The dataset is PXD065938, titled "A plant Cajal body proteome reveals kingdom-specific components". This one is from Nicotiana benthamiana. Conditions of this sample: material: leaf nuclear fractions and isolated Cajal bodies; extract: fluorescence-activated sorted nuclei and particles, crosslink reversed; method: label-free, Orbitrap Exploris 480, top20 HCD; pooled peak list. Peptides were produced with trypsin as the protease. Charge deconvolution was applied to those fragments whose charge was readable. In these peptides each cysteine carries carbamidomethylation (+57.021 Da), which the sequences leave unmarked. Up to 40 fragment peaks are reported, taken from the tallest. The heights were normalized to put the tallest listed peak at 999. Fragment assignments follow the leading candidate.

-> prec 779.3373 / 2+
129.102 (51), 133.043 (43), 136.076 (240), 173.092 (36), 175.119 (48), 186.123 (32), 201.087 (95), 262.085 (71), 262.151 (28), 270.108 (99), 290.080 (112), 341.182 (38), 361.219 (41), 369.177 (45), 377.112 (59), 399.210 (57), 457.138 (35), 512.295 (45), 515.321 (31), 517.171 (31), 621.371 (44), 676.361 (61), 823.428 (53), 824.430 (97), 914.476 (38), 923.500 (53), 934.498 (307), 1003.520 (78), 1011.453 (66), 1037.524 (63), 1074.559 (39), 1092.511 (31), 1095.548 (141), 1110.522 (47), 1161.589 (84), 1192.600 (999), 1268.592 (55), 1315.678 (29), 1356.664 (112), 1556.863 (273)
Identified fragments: y8 = 1011.453; y1 = 175.119; Imm-C(cam) = 133.043
Possible peptides:
#1 QMDTAGTELECFR (confidence 60%)
#2 something else (confidence 40%)